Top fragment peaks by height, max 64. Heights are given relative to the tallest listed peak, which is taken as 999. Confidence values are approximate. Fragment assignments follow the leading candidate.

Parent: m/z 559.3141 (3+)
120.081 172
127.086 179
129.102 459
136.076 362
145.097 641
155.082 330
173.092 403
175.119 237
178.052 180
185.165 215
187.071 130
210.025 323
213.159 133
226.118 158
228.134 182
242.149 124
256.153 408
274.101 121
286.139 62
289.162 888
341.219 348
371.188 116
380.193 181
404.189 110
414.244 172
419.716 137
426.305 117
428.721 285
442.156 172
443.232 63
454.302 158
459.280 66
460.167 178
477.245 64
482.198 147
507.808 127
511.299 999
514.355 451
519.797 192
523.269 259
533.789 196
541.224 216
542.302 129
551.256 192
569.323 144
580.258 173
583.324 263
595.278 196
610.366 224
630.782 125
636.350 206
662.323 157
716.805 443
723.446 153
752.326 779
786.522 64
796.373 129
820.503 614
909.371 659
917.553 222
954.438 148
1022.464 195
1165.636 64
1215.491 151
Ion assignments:
175.119,y1 +R
414.244,y4 +PAA
511.299,y5 +P
256.153,y5^2
610.366,y6 +V
723.446,y7 +L
820.503,y8 +P
917.553,y9 +P
459.280,y9^2
507.808,y10^2 +P
662.323,b5
380.193,b6^2 +P
428.721,b7^2 +P
477.245,b8^2 +P
533.789,b9^2 +L
1165.636,b10 +V
583.324,b10^2
371.188,b6-18^2
419.716,b7-18^2
Suggested sequence: M(ox)RKETPPPLVPPAAR
Assignment confidence: 99%
Other contenders: none
Mods: oxidation on M1
Formula: C74H126N22O20S
Share of listed intensity explained: 29%
Taxon: Homo sapiens
Residues whose order the peaks leave open: M1-T5, P12-A14

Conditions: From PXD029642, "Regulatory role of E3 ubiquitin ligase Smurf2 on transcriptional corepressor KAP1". Material from Homo sapiens was analysed. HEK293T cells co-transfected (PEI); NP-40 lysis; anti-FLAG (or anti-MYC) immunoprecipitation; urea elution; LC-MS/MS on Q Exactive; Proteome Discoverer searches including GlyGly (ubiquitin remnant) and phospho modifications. Conditions of this sample: strain: HEK293T; material: cells; genotype: FLAG-KAP1 overexpression. The digesting enzyme was trypsin. Acquisition: HCD on Q Exactive.